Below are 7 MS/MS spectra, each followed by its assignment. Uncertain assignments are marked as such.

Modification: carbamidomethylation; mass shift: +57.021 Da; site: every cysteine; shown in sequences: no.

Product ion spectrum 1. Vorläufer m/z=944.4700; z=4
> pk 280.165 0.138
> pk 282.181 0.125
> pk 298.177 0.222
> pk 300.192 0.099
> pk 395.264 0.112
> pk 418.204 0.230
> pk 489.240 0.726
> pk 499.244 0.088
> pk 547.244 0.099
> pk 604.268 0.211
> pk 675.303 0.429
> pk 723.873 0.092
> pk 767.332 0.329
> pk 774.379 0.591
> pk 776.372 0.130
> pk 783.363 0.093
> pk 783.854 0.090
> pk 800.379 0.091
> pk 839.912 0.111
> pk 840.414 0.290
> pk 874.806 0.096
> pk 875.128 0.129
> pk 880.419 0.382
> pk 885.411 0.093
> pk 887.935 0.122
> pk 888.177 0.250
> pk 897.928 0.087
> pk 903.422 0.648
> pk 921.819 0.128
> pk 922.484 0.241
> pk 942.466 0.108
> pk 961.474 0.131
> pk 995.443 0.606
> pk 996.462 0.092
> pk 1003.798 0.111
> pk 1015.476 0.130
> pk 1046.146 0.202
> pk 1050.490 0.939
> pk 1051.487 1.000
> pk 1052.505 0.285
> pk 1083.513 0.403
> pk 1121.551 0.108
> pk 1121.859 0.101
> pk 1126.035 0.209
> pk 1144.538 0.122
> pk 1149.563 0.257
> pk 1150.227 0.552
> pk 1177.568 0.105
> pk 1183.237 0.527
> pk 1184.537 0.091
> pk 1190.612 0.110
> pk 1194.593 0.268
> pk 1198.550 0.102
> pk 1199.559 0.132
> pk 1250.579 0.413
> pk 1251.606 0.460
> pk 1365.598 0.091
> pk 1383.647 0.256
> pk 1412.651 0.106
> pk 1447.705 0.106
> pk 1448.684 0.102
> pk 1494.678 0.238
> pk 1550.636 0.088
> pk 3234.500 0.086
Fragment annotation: 418.204 [y4], 489.240 [y5 +A], 604.268 [y6 +D], 767.332 [y7 +Y], 880.419 [y8 +L], 995.443 [y9 +D], 1194.593 [y11 +AK], 1494.678 [y14 +GQD], 783.363 [y15^2 +A], 839.912 [y16^2 +L], 961.474 [y18^2 +KD], 1126.035 [y21^2 +DVD], 1083.513 [y30^3], 1150.227 [y32^3 +SL], 1183.237 [y33^3 +V], 1447.705 [b27^2], 1177.568 [y11-NH3], 395.264 [b4-H2O], 282.181 [internal LVS-H2O], 300.192 [internal LVS], 840.414 [y16^2 13C]
Candidate sequences:
1) ILVSLLQANRNEGDDVDKDLAGQDAKDLYDAGEGR at M+1 (confidence 50%)
2) ILVSLLQANRN(deam)EGDDVDKDLAGQDAKDLYDAGEGR (confidence 15%)
3) ILVSLLQAN(deam)RNEGDDVDKDLAGQDAKDLYDAGEGR (confidence 15%)
4) ILVSLLQ(deam)ANRNEGDDVDKDLAGQDAKDLYDAGEGR (confidence 10%)
Taxon: Homo sapiens | Precursor neutral mass: 3773.851 Da (M+1 peak)

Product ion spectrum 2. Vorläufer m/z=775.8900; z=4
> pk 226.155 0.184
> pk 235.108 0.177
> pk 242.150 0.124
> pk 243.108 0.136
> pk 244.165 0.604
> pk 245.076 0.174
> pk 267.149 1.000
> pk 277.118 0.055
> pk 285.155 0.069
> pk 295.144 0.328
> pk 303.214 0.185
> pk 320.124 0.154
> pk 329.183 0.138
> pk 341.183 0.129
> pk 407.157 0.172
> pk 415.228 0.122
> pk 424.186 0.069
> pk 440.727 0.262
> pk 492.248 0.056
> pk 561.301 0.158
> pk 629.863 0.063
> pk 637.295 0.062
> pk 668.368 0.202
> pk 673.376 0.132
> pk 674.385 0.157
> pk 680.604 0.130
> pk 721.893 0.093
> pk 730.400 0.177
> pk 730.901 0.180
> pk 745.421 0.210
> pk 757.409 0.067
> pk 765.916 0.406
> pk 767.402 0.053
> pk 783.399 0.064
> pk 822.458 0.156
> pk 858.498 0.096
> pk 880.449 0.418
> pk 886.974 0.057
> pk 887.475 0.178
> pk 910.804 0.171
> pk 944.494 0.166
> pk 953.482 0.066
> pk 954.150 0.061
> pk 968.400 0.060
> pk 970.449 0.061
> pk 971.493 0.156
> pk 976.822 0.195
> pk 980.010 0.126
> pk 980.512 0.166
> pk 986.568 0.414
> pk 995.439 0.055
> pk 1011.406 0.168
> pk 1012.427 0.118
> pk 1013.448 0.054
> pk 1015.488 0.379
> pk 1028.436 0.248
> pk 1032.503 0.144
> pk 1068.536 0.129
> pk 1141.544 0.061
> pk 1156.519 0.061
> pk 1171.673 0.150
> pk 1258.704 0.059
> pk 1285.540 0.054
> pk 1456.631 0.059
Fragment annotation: 303.214 [y2 +KR], 561.301 [y4 +EE], 674.385 [y5 +L], 745.421 [y6 +A], 858.498 [y7 +L], 986.568 [y9 +GA], 1171.673 [y11 +GK], 1258.704 [y12 +S], 629.863 [y12^2], 673.376 [y13^2 +S], 730.400 [y14^2 +N], 765.916 [y15^2 +A], 822.458 [y16^2 +I], 886.974 [y17^2 +E], 944.494 [y18^2 +D], 980.010 [y19^2 +A], 976.822 [y27^3], 243.108 [b2 +(carb)-QA], 1028.436 [b8], 1141.544 [b9 +L], 1456.631 [b12 +ADE], 415.228 [y3-NH3], 329.183 [y5-NH3^2], 721.893 [y14-NH3^2], 757.409 [y15-NH3^2], 971.493 [y19-NH3^2], 1011.406 [b8-NH3], 242.150 [internal GAL], 730.901 [y14^2 13C], 887.475 [y17^2 13C], 980.512 [y19^2 13C]
Candidate sequences:
1) (carb)-QAQQERDELADEIANSSGKGALALEEKR at M+1 (confidence 90%)
Modified residues: carbamylation on the N-terminus | Explained intensity: 45% | Bond coverage: 18 of 27 | Taxon: Homo sapiens | Precursor neutral mass: 3099.531 Da (M+1 peak)

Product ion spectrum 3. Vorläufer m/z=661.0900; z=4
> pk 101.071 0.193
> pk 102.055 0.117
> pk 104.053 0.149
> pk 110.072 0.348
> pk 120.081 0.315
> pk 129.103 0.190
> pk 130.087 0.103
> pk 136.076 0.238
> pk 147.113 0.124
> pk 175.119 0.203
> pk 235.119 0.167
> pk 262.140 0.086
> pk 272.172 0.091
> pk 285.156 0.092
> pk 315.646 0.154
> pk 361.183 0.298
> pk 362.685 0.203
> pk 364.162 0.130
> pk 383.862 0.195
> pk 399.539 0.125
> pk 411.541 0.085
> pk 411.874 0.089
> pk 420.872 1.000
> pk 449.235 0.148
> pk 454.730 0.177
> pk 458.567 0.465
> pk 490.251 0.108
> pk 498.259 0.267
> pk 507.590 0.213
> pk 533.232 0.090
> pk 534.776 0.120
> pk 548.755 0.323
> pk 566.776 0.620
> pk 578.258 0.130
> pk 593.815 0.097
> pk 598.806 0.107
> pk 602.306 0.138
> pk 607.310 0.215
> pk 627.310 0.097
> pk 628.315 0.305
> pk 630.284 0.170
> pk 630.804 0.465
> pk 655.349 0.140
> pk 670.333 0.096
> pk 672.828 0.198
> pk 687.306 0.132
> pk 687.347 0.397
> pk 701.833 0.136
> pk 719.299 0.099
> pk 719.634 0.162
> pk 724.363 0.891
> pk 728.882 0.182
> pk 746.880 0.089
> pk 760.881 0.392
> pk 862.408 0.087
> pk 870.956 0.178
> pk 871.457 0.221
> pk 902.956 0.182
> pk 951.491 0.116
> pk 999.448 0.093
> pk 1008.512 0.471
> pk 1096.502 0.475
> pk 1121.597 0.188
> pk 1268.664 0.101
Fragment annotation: 147.113 [y1 +K], 262.140 [y2 +D], 490.251 [y4 +EV], 627.310 [y5 +H], 724.363 [y6 +P], 362.685 [y6^2], 951.491 [y8 +NL], 1008.512 [y9 +G], 1121.597 [y10 +I], 1268.664 [y11 +F], 454.730 [b7^2], 566.776 [b9^2 +SH], 630.804 [b10^2 +Q], 420.872 [b10^3], 687.347 [b11^2 +L], 458.567 [b11^3], 760.881 [b12^2 +F], 507.590 [b12^3], 902.956 [b15^2 +IGN], 602.306 [b15^3], 129.103 [y1-H2O], 130.087 [y1-NH3], 235.119 [internal HP], 285.156 [internal IGN], 364.162 [internal PHE], 578.258 [internal PHEVD], 101.071 [immonium Q], 102.055 [immonium E], 104.053 [immonium M], 110.072 [immonium H], 120.081 [immonium F]
Candidate sequences:
1) RM(ox)VRHPDSHQLFIGNLPHEVDK (confidence 99%)
Modified residues: oxidation on M2 | Mass error: -1.3 ppm | Explained intensity: 60% | Bond coverage: 13 of 21 | Taxon: Homo sapiens | Precursor neutral mass: 2640.331 Da

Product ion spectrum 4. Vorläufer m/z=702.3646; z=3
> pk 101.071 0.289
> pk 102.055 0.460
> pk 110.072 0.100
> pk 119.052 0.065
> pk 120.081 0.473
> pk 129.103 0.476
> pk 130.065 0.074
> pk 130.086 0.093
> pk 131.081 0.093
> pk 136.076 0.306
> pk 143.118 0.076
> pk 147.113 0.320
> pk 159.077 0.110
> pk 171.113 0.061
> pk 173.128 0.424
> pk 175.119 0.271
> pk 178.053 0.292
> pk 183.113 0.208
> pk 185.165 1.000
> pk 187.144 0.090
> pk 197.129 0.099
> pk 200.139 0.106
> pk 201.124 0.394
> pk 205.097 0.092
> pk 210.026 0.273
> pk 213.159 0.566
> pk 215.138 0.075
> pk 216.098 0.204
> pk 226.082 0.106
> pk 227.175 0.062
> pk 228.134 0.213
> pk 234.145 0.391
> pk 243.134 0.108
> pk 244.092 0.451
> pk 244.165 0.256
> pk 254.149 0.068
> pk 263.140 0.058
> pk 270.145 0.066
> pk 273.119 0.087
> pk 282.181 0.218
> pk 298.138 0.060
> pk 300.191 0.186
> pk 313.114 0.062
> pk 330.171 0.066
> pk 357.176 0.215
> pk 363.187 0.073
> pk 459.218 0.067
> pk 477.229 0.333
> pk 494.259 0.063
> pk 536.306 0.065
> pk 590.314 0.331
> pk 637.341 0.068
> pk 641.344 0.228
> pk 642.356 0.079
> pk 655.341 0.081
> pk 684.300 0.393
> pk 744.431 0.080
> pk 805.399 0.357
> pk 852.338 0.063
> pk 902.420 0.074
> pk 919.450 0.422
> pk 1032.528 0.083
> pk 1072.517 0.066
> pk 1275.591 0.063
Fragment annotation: 147.113 [y1 +K], 234.145 [y2 +S], 363.187 [y3 +E], 477.229 [y4 +N], 590.314 [y5 +L], 805.399 [y7 +SQ], 919.450 [y8 +N], 1032.528 [y9 +L], 213.159 [b2 +VL], 300.191 [b3 +S], 129.103 [y1-H2O], 130.086 [y1-NH3], 459.218 [y4-H2O], 902.420 [y8-NH3], 282.181 [b3-H2O], 185.165 [a2], 357.176 [internal NEL], 101.071 [immonium Q], 102.055 [immonium E]
Candidate sequences:
1) VLSLETSVNELNSQLNESK at M+1 (confidence 90%)
Modified residues: none | Explained intensity: 47% | Bond coverage: 10 of 18 | Taxon: Homo sapiens | Precursor neutral mass: 2104.072 Da (M+1 peak)

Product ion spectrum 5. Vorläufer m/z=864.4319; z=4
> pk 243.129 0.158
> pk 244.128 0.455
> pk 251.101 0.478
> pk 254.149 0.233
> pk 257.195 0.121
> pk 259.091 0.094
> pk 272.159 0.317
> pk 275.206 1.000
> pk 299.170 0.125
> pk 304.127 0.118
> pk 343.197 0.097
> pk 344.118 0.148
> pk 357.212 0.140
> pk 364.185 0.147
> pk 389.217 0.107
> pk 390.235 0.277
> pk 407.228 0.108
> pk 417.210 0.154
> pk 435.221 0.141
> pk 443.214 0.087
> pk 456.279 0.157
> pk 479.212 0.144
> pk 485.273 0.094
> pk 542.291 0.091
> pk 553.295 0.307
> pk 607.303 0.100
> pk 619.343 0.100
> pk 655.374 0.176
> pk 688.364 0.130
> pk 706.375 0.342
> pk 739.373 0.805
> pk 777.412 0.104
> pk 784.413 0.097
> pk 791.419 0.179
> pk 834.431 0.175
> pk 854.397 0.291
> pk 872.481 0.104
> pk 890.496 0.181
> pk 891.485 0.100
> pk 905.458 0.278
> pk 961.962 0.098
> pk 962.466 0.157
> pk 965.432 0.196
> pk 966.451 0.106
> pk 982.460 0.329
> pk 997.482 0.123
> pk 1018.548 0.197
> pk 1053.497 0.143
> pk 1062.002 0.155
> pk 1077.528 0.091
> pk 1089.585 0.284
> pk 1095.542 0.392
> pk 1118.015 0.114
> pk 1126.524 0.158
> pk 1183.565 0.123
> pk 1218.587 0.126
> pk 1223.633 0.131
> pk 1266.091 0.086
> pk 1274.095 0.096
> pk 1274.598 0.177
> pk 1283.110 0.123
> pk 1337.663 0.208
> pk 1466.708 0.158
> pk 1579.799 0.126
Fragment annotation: 275.206 [y2 +KK], 390.235 [y3 +D], 553.295 [y4 +Y], 739.373 [y5 +W], 854.397 [y6 +D], 982.460 [y7 +Q], 1095.542 [y8 +I], 1223.633 [y9 +K], 1337.663 [y10 +N], 1466.708 [y11 +E], 1579.799 [y12 +L], 961.962 [y15^2 +NND], 997.482 [y16^2 +A], 1062.002 [y17^2 +E], 1126.524 [y18^2 +E], 1218.587 [y20^2 +AL], 272.159 [b3 +LAS], 435.221 [b4 +Y], 791.419 [b7 +LDK], 890.496 [b8 +V], 1018.548 [b9 +Q], 1089.585 [b10 +A], 257.195 [y2-H2O], 965.432 [y7-NH3], 1077.528 [y8-H2O], 1053.497 [y17-NH3^2], 1118.015 [y18-NH3^2], 1274.095 [y21-NH3^2], 254.149 [b3-H2O], 417.210 [b4-H2O], 872.481 [b8-H2O], 407.228 [a4], 244.128 [internal DK], 251.101 [internal SY], 259.091 [internal EE], 299.170 [internal VQA], 343.197 [internal DKV], 344.118 [internal NND], 357.212 [internal LDK], 364.185 [internal SYL], 443.214 [internal ALEE], 456.279 [internal LDKV], 479.212 [internal SYLD], 962.466 [y15^2 13C], 1274.598 [y21-NH3^2 13C]
Candidate sequences:
1) LASYLDKVQALEEANNDLENKIQDWYDKK at M+1 (confidence 90%)
Modified residues: none | Explained intensity: 79% | Bond coverage: 21 of 28 | Taxon: Homo sapiens | Precursor neutral mass: 3453.698 Da (M+1 peak)

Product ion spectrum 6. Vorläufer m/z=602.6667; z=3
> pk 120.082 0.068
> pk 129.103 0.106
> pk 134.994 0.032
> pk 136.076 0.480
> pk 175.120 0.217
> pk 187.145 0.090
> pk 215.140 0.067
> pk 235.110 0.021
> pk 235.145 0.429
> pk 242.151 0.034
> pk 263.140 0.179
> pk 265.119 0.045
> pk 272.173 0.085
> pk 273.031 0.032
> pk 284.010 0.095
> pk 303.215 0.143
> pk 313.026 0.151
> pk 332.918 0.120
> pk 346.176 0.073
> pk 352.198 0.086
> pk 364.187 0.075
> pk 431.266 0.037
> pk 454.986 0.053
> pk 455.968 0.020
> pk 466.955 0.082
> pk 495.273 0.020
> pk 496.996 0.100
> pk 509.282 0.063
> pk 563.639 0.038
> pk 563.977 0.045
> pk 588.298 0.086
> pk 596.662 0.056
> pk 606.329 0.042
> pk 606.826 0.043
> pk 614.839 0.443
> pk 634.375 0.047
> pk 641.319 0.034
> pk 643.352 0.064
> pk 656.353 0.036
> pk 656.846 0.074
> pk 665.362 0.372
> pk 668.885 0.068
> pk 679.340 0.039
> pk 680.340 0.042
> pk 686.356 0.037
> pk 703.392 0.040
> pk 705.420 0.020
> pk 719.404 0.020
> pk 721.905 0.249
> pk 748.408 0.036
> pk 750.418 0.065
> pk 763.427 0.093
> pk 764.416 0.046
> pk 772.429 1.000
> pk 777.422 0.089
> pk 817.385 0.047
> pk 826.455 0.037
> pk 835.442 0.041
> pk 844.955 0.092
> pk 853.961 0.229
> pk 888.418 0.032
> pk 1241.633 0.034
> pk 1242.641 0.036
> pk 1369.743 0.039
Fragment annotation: 175.120 [y1 +R], 303.215 [y2 +K], 703.392 [y5 +N(deam)RE], 352.198 [y5^2], 614.839 [y10^2], 665.362 [y11^2 +T], 721.905 [y12^2 +I], 772.429 [y13^2 +T], 853.961 [y14^2 +Y], 263.140 [b2 +VY], 364.187 [b3 +T], 686.356 [y5-NH3], 888.418 [y7-NH3], 606.329 [y10-NH3^2], 656.353 [y11-H2O^2], 656.846 [y11-NH3^2], 763.427 [y13-H2O^2], 844.955 [y14-H2O^2], 346.176 [b3-H2O], 235.145 [a2], 596.662 [precursor-H2O^3], 187.145 [internal TI-CO], 215.140 [internal TI], 265.119 [internal YT], 641.319 [internal PLLSDN(deam)], 136.076 [immonium Y], 606.826 [y10-NH3^2 13C]
Candidate sequences:
1) VYTITPLLSDN(deam)REKR (confidence 99%)
Modified residues: deamidation on N11 | Mass error: +5.5 ppm | Explained intensity: 70% | Bond coverage: 8 of 14 | Taxon: Homo sapiens | Precursor neutral mass: 1804.978 Da

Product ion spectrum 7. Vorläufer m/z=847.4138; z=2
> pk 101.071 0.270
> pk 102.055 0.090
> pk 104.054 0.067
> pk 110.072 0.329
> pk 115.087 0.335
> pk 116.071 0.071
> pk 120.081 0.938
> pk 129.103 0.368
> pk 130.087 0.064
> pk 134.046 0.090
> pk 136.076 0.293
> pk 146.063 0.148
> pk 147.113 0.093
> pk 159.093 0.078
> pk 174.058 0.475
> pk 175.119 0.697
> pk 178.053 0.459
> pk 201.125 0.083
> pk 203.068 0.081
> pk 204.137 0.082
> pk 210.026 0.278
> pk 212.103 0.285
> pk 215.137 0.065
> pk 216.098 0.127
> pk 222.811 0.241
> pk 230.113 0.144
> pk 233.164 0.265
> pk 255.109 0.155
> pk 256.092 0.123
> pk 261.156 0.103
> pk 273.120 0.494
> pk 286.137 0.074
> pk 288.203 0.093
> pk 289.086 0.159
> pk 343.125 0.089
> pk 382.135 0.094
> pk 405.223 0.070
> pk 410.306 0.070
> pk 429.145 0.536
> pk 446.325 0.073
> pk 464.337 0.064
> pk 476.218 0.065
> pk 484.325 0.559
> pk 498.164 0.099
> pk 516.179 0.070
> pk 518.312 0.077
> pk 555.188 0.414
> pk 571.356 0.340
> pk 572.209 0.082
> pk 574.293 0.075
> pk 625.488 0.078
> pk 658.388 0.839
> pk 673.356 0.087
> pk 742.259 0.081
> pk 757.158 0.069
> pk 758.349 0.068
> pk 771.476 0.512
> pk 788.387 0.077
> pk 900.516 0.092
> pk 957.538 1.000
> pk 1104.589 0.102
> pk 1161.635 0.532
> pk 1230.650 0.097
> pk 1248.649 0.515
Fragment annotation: 175.119 [y1 +R], 288.203 [y2 +I], 484.325 [y4 +PV], 571.356 [y5 +S], 658.388 [y6 +S], 771.476 [y7 +I], 900.516 [y8 +E], 957.538 [y9 +G], 1161.635 [y11 +GF], 1248.649 [y12 +S], 1230.650 [y12-H2O], 201.125 [internal IS], 102.055 [immonium E], 104.054 [immonium M], 120.081 [immonium F]
Candidate sequences:
1) (carb)-MDRSGFGEISSPVIR (confidence 90%)
Modified residues: carbamylation on the N-terminus | Mass error: -7.3 ppm | Explained intensity: 44% | Bond coverage: 10 of 14 | Taxon: Homo sapiens | Precursor neutral mass: 1692.813 Da

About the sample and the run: The sample comes from Homo sapiens. The digest was prepared with trypsin. Fragmentation = HCD.